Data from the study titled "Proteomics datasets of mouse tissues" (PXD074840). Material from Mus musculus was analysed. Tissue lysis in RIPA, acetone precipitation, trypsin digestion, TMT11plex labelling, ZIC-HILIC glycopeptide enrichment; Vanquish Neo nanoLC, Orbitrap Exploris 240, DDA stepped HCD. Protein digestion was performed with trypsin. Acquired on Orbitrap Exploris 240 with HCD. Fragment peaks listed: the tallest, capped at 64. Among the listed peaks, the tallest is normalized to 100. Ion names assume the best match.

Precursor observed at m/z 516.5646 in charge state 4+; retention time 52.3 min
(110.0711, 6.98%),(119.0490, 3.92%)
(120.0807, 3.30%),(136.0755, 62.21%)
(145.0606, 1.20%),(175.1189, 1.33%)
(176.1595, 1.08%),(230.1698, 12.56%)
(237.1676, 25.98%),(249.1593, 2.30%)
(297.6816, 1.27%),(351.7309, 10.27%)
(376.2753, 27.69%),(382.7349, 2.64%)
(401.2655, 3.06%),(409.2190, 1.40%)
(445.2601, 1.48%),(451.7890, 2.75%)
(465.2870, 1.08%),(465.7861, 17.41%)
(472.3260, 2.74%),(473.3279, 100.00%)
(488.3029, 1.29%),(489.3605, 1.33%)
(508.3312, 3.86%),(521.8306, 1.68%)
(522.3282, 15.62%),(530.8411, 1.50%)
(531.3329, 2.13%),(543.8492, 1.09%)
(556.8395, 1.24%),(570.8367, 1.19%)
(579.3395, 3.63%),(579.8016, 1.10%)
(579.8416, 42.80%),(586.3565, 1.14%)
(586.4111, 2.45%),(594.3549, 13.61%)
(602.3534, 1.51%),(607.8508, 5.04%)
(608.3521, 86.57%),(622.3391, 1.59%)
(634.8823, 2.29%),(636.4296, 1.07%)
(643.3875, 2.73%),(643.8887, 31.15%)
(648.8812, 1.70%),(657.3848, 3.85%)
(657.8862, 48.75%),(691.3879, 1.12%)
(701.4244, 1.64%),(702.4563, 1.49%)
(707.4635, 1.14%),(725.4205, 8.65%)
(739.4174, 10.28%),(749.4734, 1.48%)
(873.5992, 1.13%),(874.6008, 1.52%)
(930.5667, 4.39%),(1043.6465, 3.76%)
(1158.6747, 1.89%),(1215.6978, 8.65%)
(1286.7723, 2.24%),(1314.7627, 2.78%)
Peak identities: 376.2753 is y1, 473.3279 is y2, 237.1676 is y2 2+, 586.4111 is y3, 749.4734 is y4, 702.4563 is b2, 351.7309 is b2 2+, 401.2655 is b3 2+, 930.5667 is b4, 465.7861 is b4 2+, 1043.6465 is b5, 522.3282 is b5 2+, 1158.6747 is b6, 579.8416 is b6 2+, 1215.6978 is b7, 608.3521 is b7 2+, 1314.7627 is b8, 657.8862 is b8 2+, 739.4174 is b9 2+, 570.8367 is b6-H2O 2+, 648.8812 is b8-H2O 2+, 1286.7723 is a8, 136.0755 is immonium Y, 230.1698 is tag ion
Top candidate: (+229.16)-K(+229.16)DVELN(+0.98)GVYIPK(+229.16)
Confidence: firm
Chemical formula: C87[13C]12H162N17[15N]3O26
Theoretical neutral mass: 2062.2283 Da
Share of listed intensity explained: 79%
Bonds covered: 10 of 11
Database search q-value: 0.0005
Observed mass: 2062.229 Da
Order not shown by the fragments: K1-D2